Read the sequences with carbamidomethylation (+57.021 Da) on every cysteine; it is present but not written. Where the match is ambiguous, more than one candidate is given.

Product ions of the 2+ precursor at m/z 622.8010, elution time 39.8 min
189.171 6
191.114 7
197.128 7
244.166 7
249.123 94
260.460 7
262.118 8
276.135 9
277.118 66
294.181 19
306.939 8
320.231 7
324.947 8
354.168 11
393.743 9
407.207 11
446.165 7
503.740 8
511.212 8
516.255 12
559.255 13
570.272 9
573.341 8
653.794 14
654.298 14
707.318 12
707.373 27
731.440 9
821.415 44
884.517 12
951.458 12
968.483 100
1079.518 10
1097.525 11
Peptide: FEFNGQEVFK [99%]
Modifications: none | Formula: C59H81N13O17 | Share of listed intensity explained: 64% | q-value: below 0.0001 | Protein: Putative lipid-binding protein (CTHT_0056130, G0SC68) | Residues: 1122-1131 | Taxon: Chaetomium thermophilum | Precursor neutral mass: 1243.587 Da
Peaks accounted for:
189.171 6 ?
191.114 7 ?
197.128 7 ?
244.166 7 ?
249.123 94 a2+
260.460 7 ?
262.118 8 internal FN
276.135 9 ?
277.118 66 b2+
294.181 19 y2+
306.939 8 ?
320.231 7 ?
324.947 8 ?
354.168 11 ?
393.743 9 ?
407.207 11 ?
446.165 7 ?
503.740 8 ?
511.212 8 ?
516.255 12 ?
559.255 13 ?
570.272 9 ?
573.341 8 ?
653.794 14 ?
654.298 14 ?
707.318 12 ?
707.373 27 y6+
731.440 9 ?
821.415 44 y7+
884.517 12 ?
951.458 12 y8-NH3+
968.483 100 y8+
1079.518 10 y9-H2O+
1097.525 11 y9+

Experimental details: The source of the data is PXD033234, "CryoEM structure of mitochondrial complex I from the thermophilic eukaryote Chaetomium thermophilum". Biological source: Thermochaetoides thermophila. Experimental condition: material: purified mitochondrial complex I. Proteins were cut into peptides with trypsin. Mass spectrometer: Orbitrap Fusion Lumos. Fragmentation method: HCD.